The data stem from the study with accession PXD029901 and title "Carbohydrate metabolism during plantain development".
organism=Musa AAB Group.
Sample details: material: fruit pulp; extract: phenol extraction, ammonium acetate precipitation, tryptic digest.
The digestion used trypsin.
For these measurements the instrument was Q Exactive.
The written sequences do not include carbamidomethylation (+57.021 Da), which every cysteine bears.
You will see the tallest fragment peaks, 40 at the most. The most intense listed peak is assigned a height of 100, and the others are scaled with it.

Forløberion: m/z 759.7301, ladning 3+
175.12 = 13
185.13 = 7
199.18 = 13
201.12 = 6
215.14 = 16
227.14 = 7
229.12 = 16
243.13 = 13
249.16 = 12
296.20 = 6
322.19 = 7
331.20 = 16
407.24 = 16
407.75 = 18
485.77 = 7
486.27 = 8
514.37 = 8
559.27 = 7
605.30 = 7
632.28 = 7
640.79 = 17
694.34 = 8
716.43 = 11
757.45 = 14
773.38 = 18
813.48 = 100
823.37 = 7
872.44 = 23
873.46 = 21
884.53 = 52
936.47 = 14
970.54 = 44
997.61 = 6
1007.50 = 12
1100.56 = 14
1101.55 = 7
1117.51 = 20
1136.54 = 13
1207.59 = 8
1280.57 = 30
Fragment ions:
- y1, 175.12
- internal DI-CO, 201.12
- internal DI, 229.12
- y7²⁺, 407.24
- y4, 514.37
- b10²⁺, 559.27
- b5, 632.28
- b11²⁺, 640.79
- y6, 716.43
- y7, 813.48
- y8, 884.53
- y9, 997.61
- b10, 1117.51
- b11, 1280.57
Possible identities:
* SPFYHPSPGFYIAPSDIILR [highly likely, 90%]
Modified residues: none
Chemical formula: C110H157N25O28
Precursor error: +2.4 ppm
From protein: ATP-dependent 6-phosphofructokinase (PFK, A0A804J886)
Protein positions: 52-71
Residues whose order the peaks leave open: S1-H5, P6-F10, S15-D16